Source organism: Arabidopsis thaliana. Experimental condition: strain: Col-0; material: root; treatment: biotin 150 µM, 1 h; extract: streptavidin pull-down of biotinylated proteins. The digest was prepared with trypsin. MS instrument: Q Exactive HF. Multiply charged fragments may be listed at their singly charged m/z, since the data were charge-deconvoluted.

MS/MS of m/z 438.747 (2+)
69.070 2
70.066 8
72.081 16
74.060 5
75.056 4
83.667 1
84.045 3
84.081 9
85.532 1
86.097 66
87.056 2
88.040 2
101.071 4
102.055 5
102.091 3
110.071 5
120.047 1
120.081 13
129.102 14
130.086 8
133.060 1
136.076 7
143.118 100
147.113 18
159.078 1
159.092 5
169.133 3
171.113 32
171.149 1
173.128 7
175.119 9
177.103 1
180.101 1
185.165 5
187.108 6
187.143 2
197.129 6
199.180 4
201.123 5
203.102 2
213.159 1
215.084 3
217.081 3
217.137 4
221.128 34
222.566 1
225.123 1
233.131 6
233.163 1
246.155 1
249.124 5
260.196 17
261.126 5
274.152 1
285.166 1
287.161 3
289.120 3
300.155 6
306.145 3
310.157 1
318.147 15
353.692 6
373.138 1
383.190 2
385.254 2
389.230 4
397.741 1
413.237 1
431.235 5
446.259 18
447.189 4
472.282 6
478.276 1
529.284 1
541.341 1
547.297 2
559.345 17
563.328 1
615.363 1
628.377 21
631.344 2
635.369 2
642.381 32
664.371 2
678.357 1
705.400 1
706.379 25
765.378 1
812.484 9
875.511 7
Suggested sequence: GIM[Oxidation]LGELK 98%
Modifications: oxidation on M3
Elemental formula: C38H69N9O12S
Theoretical neutral mass: 875.4786 Da
Intensity explained: 60%
Bonds covered: 5 of 7
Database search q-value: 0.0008
Measured neutral mass: 875.479 Da
Residues whose order the peaks leave open: G1-I2, G5-E6
Ions assigned:
  143.118 a2
  86.097 Imm-L/I
  171.113 b2
  642.381 y6-CH4SO
  706.379 y6
  147.113 y1
  446.259 y4
  260.196 y2
  559.345 y5
  318.147 b3
  129.102 y1-H2O
  84.081 Imm-K-NH3
  130.086 y1-NH3
  353.692 y6²⁺
  233.131 int. IM[Oxidation]-CO
  300.155 int. LGE
  102.055 Imm-E
  261.126 int. IM[Oxidation]
  431.235 b4
  447.189 int. M[Oxidation]LGE
  84.045 Imm-E-H2O
  413.237 int. LGEL